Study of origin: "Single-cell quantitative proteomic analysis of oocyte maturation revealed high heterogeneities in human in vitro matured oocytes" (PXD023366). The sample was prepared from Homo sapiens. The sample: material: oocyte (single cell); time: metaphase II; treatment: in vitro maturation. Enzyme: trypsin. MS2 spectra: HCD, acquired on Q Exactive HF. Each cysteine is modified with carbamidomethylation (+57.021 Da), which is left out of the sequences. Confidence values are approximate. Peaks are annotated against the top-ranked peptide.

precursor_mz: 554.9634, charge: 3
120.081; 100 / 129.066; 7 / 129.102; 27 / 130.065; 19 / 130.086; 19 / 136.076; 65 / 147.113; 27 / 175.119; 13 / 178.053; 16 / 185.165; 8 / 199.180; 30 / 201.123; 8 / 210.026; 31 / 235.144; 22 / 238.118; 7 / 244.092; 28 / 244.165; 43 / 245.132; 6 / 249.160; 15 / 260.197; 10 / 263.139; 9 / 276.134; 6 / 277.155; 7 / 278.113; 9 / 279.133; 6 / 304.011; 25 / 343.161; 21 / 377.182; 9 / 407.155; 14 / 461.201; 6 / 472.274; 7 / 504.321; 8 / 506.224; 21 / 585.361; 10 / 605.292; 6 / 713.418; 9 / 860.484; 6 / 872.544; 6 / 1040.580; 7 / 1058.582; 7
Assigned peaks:
y1: 147.113
y2: 244.165
y4: 472.274
y5: 585.361
y6: 713.418
y7: 860.484
y9: 1058.582
b2: 263.139
b3: 377.182
b4: 506.224
b5: 605.292
y1-H2O: 129.102
y1-NH3: 130.086
y9-H2O: 1040.580
a2: 235.144
int. NE: 244.092
int. FQ: 276.134
int. YN: 278.113
int. NEV: 343.161
int. YNE: 407.155
imm. F: 120.081
imm. Y: 136.076
Assignment: VYNEVPTFQLEVPK
Estimated probability: 0.99
Mass error: +1.1 ppm
Bonds covered: 10 of 13
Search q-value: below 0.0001
Protein's organism: Homo sapiens
Neutral mass: 1661.868 Da